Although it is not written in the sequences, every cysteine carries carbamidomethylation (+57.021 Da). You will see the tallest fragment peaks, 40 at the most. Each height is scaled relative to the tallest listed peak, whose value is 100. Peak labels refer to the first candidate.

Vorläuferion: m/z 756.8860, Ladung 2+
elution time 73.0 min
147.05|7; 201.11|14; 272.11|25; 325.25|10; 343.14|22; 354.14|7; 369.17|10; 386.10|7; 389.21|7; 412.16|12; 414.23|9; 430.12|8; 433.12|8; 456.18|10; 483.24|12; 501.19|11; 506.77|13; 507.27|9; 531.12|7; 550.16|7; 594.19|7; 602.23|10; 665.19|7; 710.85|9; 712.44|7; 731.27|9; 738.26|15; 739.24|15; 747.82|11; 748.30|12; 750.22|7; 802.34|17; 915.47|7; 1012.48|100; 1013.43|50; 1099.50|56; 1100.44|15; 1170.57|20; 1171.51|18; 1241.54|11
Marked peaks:
y1	147.05
b2	201.11
b3	272.11
b4-18	325.25
b4	343.14
a5	386.10
y3	389.21
b5	414.23
b6-18	483.24
b6	501.19
y10(2+)	506.77
y5	531.12
y11(2+)	550.16
y6	602.23
y15-18(2+)	712.44
y7	731.27
p-18(2+)	747.82
y8	802.34
y9	915.47
y10	1012.48
y10 M+1	1013.43
y11	1099.50
y11 M+1	1100.44
y12	1170.57
y12 M+1	1171.51
y13	1241.54
Peptide: AEAAASPIAEAAANQK
Confidence: 0.99
Lower-ranked matches: -
Precursor error: -0.4 ppm
Bonds covered: 12 of 15
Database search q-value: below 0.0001
Source protein: Coiled-coil domain-containing protein 8 homolog (Ccdc8, D3YZV8)
Organism: Mus musculus
Order taken from the database: A1-E2, N14-Q15

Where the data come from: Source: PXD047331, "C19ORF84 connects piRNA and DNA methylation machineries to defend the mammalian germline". organism=Mus musculus. The protein sample was treated with trypsin for digestion. How were the spectra acquired? On Orbitrap Fusion Lumos, using HCD. Fragments were measured at unit resolution, so match them within 0.5 m/z.